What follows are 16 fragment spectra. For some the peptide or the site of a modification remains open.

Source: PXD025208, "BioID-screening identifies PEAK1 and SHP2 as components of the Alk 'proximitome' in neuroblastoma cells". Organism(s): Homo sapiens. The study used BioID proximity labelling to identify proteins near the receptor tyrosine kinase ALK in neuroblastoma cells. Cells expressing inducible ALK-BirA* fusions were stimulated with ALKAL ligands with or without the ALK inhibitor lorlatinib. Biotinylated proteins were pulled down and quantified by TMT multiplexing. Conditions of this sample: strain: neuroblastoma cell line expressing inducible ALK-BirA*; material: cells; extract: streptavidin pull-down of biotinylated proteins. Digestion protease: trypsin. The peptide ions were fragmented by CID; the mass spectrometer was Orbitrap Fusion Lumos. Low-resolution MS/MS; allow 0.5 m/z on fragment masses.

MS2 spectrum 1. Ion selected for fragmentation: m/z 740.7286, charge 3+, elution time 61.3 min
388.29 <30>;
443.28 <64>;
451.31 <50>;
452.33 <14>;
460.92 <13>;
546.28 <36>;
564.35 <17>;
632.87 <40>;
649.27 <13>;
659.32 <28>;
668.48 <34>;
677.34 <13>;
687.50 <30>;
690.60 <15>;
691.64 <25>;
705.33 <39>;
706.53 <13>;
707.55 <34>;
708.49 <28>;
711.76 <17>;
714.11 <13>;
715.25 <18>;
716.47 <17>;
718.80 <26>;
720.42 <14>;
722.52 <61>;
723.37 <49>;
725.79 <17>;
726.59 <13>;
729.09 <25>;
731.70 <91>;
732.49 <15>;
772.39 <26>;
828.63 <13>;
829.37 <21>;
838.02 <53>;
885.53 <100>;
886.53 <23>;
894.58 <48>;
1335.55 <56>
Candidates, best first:
* [TMTpro]-NQDEESQEAPE[Dehydrated]LLK[TMTpro]	0.35
* another sequence or form	0.65
Explained peaks: 451.31 [y1], 564.35 [y2], 677.34 [y3], 885.53 [y5], 443.28 [y5++], 715.25 [y10++], 460.92 [b5++], 632.87 [b8++], 1335.55 [b9], 668.48 [b9++], 772.39 [b11++], 546.28 [y2-H2O], 659.32 [b9-H2O++ or y3-H2O], 828.63 [y12-H2O++ or b12++], 452.33 [y1 isotope], 886.53 [y5 isotope]

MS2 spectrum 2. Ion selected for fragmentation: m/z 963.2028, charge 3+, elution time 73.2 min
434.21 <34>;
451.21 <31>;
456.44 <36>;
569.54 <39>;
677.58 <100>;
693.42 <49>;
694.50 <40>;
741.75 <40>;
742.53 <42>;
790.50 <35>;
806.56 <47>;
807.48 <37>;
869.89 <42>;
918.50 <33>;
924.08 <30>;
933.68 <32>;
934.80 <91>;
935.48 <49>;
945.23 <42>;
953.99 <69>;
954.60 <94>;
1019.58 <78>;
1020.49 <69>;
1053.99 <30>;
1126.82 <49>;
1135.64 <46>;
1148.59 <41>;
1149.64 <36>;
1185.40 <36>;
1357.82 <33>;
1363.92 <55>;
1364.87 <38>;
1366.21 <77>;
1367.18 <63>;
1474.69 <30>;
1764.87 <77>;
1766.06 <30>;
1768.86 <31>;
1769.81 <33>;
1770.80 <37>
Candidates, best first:
* [TMTpro]-K[TMTpro]SSLLSEEQQETSTLVETIR via the M+1 peak	0.90
Explained peaks: 918.50 [y8], 1019.58 [y9], 1148.59 [y10], 456.44 [b3++], 569.54 [b5++], 677.58 [b7++], 869.89 [b10++], 934.80 [b11++], 1135.64 [b15++], 1185.40 [b16++], 1149.64 [y10 isotope]

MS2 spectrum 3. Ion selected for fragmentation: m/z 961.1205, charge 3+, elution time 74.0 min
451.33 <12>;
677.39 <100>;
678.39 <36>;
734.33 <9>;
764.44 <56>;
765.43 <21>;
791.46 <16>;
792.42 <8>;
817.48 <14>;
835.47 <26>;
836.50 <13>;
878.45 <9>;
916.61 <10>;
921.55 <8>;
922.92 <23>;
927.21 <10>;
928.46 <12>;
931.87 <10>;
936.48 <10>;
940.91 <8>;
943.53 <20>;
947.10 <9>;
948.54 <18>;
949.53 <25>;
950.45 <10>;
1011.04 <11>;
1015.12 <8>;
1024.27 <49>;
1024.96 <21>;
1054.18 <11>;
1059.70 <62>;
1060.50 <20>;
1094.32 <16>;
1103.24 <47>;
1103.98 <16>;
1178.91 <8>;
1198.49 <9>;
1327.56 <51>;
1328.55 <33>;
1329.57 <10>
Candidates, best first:
* [TMTpro]-EEPLS[Phospho]EEEPC[Methylthio]TSTAIASPEK[TMTpro]	0.75
* another sequence or form	0.25
Explained peaks: 451.33 [y1], 677.39 [y3], 764.44 [y4], 835.47 [y5], 948.54 [y6], 1198.49 [b7], 1327.56 [b8], 931.87 [b13++], 1024.27 [b15++], 1059.70 [b16++], 1103.24 [b17++], 817.48 [y5-H2O], 922.92 [b13-H2O++], 1015.12 [b15-H2O++], 1054.18 [b17-H3PO4++], 928.46 [precursor-H3PO4+++], 678.39 [y3 isotope], 765.43 [y4 isotope], 836.50 [y5 isotope], 1328.55 [b8 isotope]

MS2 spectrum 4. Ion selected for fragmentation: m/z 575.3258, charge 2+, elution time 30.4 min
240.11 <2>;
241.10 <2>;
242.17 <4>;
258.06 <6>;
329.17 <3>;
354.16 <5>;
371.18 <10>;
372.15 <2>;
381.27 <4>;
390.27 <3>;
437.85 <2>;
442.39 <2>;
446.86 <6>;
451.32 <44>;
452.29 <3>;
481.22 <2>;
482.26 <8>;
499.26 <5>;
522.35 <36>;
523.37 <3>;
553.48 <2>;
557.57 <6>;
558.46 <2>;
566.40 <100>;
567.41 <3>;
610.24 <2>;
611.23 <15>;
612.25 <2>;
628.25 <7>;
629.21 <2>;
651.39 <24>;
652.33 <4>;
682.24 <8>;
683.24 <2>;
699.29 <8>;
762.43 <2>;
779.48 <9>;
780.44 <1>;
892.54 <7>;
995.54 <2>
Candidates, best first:
* QELQEAK[TMTpro]	0.98
Explained peaks: 451.32 [y1], 522.35 [y2], 651.39 [y3], 779.48 [y4], 390.27 [y4++], 892.54 [y5], 446.86 [y5++], 258.06 [b2], 371.18 [b3], 499.26 [b4], 628.25 [b5], 699.29 [b6], 381.27 [y4-H2O++], 240.11 [b2-H2O], 241.10 [b2-NH3], 354.16 [b3-NH3], 481.22 [b4-H2O], 482.26 [b4-NH3], 610.24 [b5-H2O], 611.23 [b5-NH3], 682.24 [b6-NH3], 566.40 [precursor-H2O++], 372.15 [b3 isotope], 452.29 [y1 isotope], 523.37 [y2 isotope], 612.25 [b5-NH3 isotope], 629.21 [b5 isotope], 652.33 [y3 isotope], 683.24 [b6-NH3 isotope], 780.44 [y4 isotope]

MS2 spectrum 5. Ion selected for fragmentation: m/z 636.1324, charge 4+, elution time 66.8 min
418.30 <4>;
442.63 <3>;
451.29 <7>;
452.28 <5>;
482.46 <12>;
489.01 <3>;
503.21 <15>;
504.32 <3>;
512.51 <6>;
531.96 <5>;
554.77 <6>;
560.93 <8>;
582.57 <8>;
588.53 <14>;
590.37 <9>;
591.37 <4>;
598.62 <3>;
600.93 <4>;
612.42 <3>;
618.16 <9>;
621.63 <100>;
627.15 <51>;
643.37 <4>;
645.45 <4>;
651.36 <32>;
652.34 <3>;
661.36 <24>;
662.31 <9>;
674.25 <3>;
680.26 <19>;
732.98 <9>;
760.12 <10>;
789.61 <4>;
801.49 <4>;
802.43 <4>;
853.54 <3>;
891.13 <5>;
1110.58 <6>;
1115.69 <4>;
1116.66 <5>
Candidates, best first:
* [TMTpro]-IIK[TMTpro]PLQYQSTVASGTVAR via the M+1 peak	0.90
Explained peaks: 503.21 [y5], 590.37 [y6], 661.36 [y7], 789.61 [y15++], 418.30 [b1], 482.46 [b3++], 651.36 [b6++], 732.98 [b7++], 891.13 [b10++], 643.37 [y7-H2O], 504.32 [y5 isotope], 591.37 [y6 isotope], 662.31 [y7 isotope]

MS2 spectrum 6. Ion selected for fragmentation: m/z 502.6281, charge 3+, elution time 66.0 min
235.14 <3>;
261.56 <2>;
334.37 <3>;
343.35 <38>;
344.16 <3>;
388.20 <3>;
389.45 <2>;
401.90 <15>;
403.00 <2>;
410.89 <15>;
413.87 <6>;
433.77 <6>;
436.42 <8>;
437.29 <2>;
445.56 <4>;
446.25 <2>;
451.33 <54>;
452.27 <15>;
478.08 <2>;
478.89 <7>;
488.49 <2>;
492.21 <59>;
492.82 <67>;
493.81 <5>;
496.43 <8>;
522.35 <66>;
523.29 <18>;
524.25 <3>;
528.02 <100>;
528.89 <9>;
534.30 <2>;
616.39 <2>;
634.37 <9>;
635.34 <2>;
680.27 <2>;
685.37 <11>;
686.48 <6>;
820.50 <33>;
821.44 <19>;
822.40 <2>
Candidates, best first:
* [TMTpro]-DLTWYAK[TMTpro] via the M+1 peak	0.95
Explained peaks: 451.33 [y1], 522.35 [y2], 685.37 [y3], 343.35 [y3++], 436.42 [y4++], 634.37 [b3], 820.50 [b4], 410.89 [b4++], 492.21 [b5++], 528.02 [b6++], 616.39 [b3-H2O], 401.90 [b4-H2O++], 452.27 [y1 isotope], 523.29 [y2 isotope], 635.34 [b3 isotope], 686.48 [y3 isotope], 821.44 [b4 isotope]

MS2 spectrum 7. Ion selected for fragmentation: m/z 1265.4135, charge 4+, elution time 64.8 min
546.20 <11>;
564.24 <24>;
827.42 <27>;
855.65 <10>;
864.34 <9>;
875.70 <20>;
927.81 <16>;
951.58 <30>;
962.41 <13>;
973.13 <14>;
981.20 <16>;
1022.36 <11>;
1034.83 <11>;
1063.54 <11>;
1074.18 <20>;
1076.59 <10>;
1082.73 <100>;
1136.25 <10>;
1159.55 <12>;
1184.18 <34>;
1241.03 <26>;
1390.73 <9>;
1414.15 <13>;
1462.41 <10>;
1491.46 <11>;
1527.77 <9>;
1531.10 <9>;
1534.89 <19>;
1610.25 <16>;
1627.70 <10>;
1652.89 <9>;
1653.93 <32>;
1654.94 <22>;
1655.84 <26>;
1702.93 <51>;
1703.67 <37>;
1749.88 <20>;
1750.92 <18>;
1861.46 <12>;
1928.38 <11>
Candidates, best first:
* [TMTpro]-STAPETAIEC[Methylthio]TQAPAPASEDEK[TMTpro]VVVEPPEGEEK[TMTpro]VEK[TMTpro] via the M+1 peak	0.90
Explained peaks: 1652.89 [y9], 1749.88 [y10], 875.70 [y10++], 1534.89 [y19++], 1702.93 [y23++], 1159.55 [y24+++], 564.24 [b3], 962.41 [b7], 1653.93 [b13], 546.20 [b3-H2O], 827.42 [b13++ or y9++], 1491.46 [y18++ or b23++]

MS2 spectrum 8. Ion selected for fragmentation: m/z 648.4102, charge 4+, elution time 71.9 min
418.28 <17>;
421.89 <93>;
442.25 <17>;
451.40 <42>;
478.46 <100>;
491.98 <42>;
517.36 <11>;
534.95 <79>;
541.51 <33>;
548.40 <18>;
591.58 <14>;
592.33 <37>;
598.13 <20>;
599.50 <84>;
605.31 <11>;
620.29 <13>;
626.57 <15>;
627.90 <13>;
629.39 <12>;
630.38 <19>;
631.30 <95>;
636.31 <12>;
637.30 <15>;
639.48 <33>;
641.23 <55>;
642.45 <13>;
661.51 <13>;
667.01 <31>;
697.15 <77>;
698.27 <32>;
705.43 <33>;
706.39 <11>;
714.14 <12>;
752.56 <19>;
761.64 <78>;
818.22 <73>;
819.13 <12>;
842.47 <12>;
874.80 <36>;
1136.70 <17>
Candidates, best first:
* [TMTpro]-ASELHLLETPLVVK[TMTpro]K[TMTpro] via the M+1 peak	0.99
Explained peaks: 451.40 [y1], 442.25 [y2++], 491.98 [y3++], 541.51 [y4++], 598.13 [y5++], 697.15 [y7++], 761.64 [y8++], 818.22 [y9++], 874.80 [y10++], 629.39 [y11+++], 667.01 [y12+++], 592.33 [b3], 705.43 [b4], 842.47 [b5], 421.89 [b5++], 478.46 [b6++], 534.95 [b7++], 599.50 [b8++], 714.14 [b14+++], 752.56 [y8-H2O++], 706.39 [b4 isotope]

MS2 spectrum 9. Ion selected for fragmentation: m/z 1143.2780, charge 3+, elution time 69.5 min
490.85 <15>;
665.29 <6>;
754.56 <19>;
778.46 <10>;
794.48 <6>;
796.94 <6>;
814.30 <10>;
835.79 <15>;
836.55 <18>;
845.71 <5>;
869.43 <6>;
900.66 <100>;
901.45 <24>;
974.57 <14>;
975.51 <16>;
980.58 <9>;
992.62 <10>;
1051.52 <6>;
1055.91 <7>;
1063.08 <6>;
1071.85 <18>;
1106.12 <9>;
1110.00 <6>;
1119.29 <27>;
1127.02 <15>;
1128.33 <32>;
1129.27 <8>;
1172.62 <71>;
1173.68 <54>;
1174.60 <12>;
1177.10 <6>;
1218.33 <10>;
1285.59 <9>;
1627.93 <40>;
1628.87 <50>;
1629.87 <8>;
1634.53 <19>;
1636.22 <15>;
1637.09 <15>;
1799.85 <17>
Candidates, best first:
* [TMTpro]-GK[TMTpro]WPSSQQYEPSGTLPTPVLTSSAGSR via the M+1 peak	0.90
Explained peaks: 665.29 [y7], 778.46 [y8], 974.57 [y10], 1172.62 [y12], 1627.93 [y17], 814.30 [y17++], 794.48 [b2], 980.58 [b3], 490.85 [b3++], 754.56 [b8++], 900.66 [b10++], 992.62 [b12++], 1071.85 [b14++], 1128.33 [b15++], 1177.10 [b16++], 1119.29 [b15-H2O++], 1218.33 [b17-H2O++], 1173.68 [y12 isotope], 1628.87 [y17 isotope]

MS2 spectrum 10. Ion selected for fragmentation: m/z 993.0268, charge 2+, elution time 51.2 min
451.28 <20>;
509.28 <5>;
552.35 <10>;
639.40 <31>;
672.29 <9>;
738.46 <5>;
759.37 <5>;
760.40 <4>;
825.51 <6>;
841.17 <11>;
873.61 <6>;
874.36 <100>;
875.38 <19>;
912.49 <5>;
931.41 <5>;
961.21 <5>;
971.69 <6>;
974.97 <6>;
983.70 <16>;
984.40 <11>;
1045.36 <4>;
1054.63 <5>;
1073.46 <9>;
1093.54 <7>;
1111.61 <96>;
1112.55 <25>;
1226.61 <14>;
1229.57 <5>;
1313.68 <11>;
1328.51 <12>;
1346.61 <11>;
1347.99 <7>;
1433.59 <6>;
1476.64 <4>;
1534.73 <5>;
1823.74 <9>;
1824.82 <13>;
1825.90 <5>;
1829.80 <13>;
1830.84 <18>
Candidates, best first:
* [TMTpro]-GFYSN[Deamidated]GAASSVSTK[TMTpro]	0.98
Explained peaks: 451.28 [y1], 552.35 [y2], 639.40 [y3], 738.46 [y4], 825.51 [y5], 912.49 [y6], 1054.63 [y8], 1111.61 [y9], 1226.61 [y10], 1313.68 [y11], 1476.64 [y12], 509.28 [b2], 672.29 [b3], 759.37 [b4], 874.36 [b5], 931.41 [b6], 1073.46 [b8], 1346.61 [b11], 1433.59 [b12], 1534.73 [b13], 1093.54 [y9-H2O], 1229.57 [b10-H2O], 1328.51 [b11-H2O], 875.38 [b5 isotope], 1112.55 [y9 isotope]

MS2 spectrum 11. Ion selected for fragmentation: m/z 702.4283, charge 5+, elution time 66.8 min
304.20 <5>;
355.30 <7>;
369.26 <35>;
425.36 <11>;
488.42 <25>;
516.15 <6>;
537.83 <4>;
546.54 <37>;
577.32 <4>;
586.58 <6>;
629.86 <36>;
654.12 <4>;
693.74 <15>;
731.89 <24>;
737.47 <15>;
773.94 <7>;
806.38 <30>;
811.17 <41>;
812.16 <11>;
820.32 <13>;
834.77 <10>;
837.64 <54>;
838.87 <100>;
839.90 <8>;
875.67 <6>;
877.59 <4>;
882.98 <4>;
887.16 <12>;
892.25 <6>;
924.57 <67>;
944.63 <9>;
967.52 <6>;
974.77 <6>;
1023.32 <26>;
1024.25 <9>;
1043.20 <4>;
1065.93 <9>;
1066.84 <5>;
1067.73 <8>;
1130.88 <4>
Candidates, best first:
* [TMTpro]-K[TMTpro]PPVK[TMTpro]PPTEPIGFDLEIEK[TMTpro]R via the M+1 peak	0.99
Explained peaks: 304.20 [y2++], 425.36 [y4++], 546.54 [y6++], 811.17 [y11++], 875.67 [y12++], 974.77 [y14++], 1023.32 [y15++], 737.47 [b1], 369.26 [b1++], 834.77 [b2], 516.15 [b4++], 731.89 [b5++], 887.16 [b16+++], 806.38 [b14+++ or a2], 924.57 [y19+++ or b17+++]

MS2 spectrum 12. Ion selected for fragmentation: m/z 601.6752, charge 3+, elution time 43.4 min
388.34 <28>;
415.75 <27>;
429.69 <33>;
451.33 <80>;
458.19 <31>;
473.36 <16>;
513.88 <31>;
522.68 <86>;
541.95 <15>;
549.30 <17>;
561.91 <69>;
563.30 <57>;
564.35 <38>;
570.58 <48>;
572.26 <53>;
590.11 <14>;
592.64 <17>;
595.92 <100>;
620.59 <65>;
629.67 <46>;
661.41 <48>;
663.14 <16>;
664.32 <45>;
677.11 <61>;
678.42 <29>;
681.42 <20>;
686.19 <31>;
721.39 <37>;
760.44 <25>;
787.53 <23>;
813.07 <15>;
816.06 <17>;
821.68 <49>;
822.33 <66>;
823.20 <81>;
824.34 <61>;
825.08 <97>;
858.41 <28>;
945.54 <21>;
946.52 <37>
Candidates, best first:
* [TMTpro]-VMEGHGE[Dehydrated]VNIK[TMTpro]	0.90
Explained peaks: 451.33 [y1], 564.35 [y2], 678.42 [y3], 945.54 [y6], 473.36 [y6++], 541.95 [y7++], 570.58 [y8++], 664.32 [b3], 721.39 [b4], 858.41 [b5], 429.69 [b5++], 458.19 [b6++], 513.88 [b7++], 563.30 [b8++], 620.59 [b9++], 677.11 [b10++], 760.44 [y4-NH3], 595.92 [precursor-H2O+++]

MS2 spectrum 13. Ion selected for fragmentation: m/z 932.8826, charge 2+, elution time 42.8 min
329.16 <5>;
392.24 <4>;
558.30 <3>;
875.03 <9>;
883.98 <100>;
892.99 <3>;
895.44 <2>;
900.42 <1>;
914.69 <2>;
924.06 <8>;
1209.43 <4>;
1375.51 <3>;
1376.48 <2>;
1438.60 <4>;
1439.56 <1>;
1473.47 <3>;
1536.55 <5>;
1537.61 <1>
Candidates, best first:
* [TMTpro]-SPS[Phospho]GAGEGASC[Methylthio]SDGPR	0.85
* another sequence or form	0.15
Explained peaks: 329.16 [y3], 895.44 [y9], 1209.43 [y13], 1473.47 [y15], 392.24 [b1], 1536.55 [b13], 1375.51 [y15-H3PO4], 558.30 [b3-H3PO4], 1438.60 [b13-H3PO4], 883.98 [precursor-H3PO4++], 924.06 [precursor-H2O++], 1439.56 [b13-H3PO4 isotope], 1537.61 [b13 isotope]

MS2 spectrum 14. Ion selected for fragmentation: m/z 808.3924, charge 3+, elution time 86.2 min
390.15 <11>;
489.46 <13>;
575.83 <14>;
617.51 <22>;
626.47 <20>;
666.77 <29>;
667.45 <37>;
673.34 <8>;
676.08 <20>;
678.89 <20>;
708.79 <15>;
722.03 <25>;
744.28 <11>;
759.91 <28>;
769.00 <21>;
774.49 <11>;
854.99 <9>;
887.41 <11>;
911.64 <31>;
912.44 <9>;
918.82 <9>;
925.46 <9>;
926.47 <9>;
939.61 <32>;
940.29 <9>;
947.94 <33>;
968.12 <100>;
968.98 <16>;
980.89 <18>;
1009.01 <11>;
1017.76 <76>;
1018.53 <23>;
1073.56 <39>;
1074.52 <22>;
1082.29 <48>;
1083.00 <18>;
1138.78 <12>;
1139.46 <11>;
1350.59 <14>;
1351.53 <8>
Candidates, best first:
* [TMTpro]-SVHC[Trioxidation]QAGDTVGEGDLLVELE	0.80
* another sequence or form	0.20
Explained peaks: 390.15 [y3], 489.46 [y4], 887.41 [y8], 1073.56 [y10], 575.83 [b8++], 626.47 [b9++], 1350.59 [b10], 676.08 [b10++], 769.00 [b12++], 854.99 [b14++], 911.64 [b15++], 968.12 [b16++], 1017.76 [b17++], 1082.29 [b18++], 1138.78 [b19++], 759.91 [b12-H2O++], 1074.52 [y10 isotope], 1351.53 [b10 isotope]

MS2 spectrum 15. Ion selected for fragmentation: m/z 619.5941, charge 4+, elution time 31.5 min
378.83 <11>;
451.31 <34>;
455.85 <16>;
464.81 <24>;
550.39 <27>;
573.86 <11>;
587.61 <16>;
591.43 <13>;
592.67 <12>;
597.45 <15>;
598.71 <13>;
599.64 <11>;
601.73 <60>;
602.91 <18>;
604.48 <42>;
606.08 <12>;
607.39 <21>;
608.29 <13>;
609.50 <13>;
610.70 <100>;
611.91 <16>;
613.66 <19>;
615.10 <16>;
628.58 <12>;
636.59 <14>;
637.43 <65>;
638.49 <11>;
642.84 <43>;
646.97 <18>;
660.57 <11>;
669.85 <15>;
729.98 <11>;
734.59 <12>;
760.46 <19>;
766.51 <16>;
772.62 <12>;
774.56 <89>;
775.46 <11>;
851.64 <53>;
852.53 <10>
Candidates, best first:
* RGQQQRPLEAQPSAPGHSVK[TMTpro]	0.80
* another sequence or form	0.20
Explained peaks: 451.31 [y1], 550.39 [y2], 637.43 [y3], 774.56 [y4], 464.81 [y6++], 646.97 [b11++], 851.64 [b16++], 642.84 [b18+++], 573.86 [b10-H2O++], 638.49 [y3 isotope], 775.46 [y4 isotope]

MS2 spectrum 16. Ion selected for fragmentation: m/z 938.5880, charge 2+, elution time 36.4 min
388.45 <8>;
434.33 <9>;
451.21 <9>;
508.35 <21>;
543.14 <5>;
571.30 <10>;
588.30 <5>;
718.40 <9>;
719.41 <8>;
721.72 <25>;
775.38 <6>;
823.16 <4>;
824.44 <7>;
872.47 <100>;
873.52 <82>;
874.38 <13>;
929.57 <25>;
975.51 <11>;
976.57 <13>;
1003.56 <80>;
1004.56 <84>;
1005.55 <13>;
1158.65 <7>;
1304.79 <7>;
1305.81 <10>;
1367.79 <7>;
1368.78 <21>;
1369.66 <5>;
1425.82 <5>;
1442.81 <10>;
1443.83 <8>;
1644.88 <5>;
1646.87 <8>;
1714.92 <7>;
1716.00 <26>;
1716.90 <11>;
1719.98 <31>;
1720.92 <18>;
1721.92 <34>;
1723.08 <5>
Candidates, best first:
* [TMTpro]-EHK[TMTpro]PGPIGK[TMTpro] via the M+1 peak	0.99
Explained peaks: 451.21 [y1], 508.35 [y2], 718.40 [y4], 775.38 [y5], 388.45 [y5++], 872.47 [y6], 1304.79 [y7], 721.72 [y8++], 571.30 [b2], 1003.56 [b3], 1367.79 [b7], 543.14 [a2], 975.51 [a3], 434.33 [b1 or y1-NH3]